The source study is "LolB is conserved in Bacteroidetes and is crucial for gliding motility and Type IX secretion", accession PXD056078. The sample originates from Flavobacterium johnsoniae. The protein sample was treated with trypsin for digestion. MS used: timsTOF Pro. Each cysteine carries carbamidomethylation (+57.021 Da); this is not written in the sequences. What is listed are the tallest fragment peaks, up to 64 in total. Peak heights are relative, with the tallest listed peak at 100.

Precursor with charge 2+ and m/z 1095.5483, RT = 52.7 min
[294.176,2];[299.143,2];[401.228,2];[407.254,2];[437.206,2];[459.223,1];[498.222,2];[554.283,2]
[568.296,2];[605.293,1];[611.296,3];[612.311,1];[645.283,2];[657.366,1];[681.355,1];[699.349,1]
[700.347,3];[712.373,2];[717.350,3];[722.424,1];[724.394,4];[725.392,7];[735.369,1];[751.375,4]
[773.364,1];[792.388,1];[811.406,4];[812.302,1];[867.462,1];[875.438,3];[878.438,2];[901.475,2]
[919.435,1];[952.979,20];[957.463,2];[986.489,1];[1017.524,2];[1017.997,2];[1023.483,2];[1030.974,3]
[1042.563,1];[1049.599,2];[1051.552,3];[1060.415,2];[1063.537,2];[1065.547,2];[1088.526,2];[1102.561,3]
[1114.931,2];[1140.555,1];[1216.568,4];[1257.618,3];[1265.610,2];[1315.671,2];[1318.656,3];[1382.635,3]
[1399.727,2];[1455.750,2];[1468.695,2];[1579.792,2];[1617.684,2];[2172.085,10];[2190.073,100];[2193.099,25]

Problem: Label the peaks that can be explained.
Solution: 294.18 y2 | 498.22 b5 | 611.30 b6 | 712.37 y6 | 724.39 b7 | 811.41 b8 | 875.44 y7 | 952.98 y16++ | 957.46 y8-NH3 | 1088.53 b10 | 1102.56 y9 | 1216.57 b11 | 1265.61 y10 | 1315.67 b12 | 1579.79 b14 | 2190.07 prec

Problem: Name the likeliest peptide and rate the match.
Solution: GVEPDLLSNYQVYTGM[Oxidation]IFK
Posterior probability: 99%

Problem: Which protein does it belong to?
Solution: Type IX secretion system membrane protein, PorP/SprF family (SAMN05444388_108157, A0A1M5RI41), residues 217 to 235 (other genes whose proteins hold it: 1).

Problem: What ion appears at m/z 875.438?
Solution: Ion: y7. m/z: 875.438. Corresponds to the last 7 residues (YTGMIFK), charge 1+.

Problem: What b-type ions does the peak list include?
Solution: b5, b6, b7, b8, b10, b11, b12 and b14.